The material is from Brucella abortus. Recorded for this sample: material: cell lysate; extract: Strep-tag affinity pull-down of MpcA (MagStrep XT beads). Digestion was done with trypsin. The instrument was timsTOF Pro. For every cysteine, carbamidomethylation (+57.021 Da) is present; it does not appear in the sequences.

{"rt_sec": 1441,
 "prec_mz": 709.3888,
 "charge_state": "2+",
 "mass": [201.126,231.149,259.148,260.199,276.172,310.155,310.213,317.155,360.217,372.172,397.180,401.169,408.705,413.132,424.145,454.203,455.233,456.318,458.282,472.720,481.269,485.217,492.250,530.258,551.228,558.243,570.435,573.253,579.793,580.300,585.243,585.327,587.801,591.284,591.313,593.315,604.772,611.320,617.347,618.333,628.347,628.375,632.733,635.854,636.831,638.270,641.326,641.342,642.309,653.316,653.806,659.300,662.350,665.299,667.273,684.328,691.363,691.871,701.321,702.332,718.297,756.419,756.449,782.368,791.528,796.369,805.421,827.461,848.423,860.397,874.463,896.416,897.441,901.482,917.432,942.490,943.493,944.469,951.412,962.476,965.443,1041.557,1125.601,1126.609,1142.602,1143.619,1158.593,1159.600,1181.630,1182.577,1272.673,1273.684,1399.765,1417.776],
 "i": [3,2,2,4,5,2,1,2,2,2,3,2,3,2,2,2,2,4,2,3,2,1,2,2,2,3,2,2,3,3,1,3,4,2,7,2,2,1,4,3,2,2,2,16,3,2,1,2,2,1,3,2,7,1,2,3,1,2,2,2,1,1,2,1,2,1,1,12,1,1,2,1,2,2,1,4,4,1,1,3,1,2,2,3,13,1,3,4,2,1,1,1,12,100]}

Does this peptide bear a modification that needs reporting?
No, nothing to report.

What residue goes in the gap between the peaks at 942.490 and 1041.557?
Peak-to-peak difference 99.067; matches valine (V), residue mass 99.068.

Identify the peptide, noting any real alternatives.
FKTVDAEGNPVLK
Match probability: 0.99

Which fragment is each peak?
259.148 -> b2-NH3 | 260.199 -> y2 | 276.172 -> b2 | 310.213 -> PVL internal | 456.318 -> y4 | 530.258 -> b10^2+ | 579.793 -> b11^2+ | 580.300 -> b11^2+ isotope | 591.313 -> b5 | 635.854 -> y12^2+ | 662.350 -> b6 | 756.419 -> y7 | 827.461 -> y8 | 848.423 -> b8 | 942.490 -> y9 | 943.493 -> y9 isotope | 1041.557 -> y10 | 1142.602 -> y11 | 1417.776 -> precursor

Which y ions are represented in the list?
y2, y4, y7, y8, y9, y10, y11 and y12.

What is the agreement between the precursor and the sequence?
The calculated m/z is 709.3879, so the error is +1.2 ppm.